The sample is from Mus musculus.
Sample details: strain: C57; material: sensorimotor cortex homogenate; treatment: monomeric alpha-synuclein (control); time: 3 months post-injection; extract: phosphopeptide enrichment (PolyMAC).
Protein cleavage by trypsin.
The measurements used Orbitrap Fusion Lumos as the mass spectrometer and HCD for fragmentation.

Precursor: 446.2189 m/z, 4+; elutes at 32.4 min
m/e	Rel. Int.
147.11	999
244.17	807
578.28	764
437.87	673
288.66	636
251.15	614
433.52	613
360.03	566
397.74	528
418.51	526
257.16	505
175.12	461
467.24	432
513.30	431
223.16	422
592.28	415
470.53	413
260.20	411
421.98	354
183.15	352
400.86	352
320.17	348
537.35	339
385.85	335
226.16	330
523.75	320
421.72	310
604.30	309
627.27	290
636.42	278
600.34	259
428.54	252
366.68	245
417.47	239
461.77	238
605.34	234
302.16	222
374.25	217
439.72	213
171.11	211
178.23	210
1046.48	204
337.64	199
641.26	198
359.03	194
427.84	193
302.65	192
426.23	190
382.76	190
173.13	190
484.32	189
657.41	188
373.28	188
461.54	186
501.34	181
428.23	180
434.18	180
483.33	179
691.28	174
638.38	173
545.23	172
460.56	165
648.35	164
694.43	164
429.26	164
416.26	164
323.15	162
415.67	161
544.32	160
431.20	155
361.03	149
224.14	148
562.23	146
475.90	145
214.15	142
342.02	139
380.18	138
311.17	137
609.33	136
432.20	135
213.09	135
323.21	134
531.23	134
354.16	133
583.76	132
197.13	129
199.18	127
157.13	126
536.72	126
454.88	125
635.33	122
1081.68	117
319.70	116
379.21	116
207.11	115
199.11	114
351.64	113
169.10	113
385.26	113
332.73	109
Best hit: HIS(ph)FHQEQGHQLLK 0.99
Modified residues: phosphorylation on S3 | Elemental formula: C76H117N24O24P | Calculated mass: 1780.8410 Da | Intensity explained: 31% | From protein: Thiopurine S-methyltransferase (Tpmt, O55060) | Residues: 32-45 | Species: Mus musculus | Order not fixed by the main ion series: H1-I2, S3-F4, E7-G9
Fragment assignments:
- y1, 147.11
- a2, 223.16
- b2, 251.15
- y2, 260.20
- b5-H3PO4^2, 302.65
- y5^2, 319.70
- b3-H3PO4, 320.17
- int. QGH, 323.15
- b5^2, 351.64
- b6-H3PO4^2, 366.68
- y3, 373.28
- int. HQL, 379.21
- b6^2, 415.67
- parent-H3PO4^4, 421.72
- parent-H3PO4^4 13C, 421.98
- b10^3, 427.84
- b7-H3PO4^2, 431.20
- b4-H3PO4, 467.24
- b11^3, 470.53
- y4-H2O, 483.33
- y4-NH3, 484.32
- y4, 501.34
- b9-H3PO4^2, 523.75
- b10-H3PO4^2, 592.28
- b5-H3PO4, 604.30
- y10^2, 609.33
- b10^2, 641.26
- b9-H3PO4, 1046.48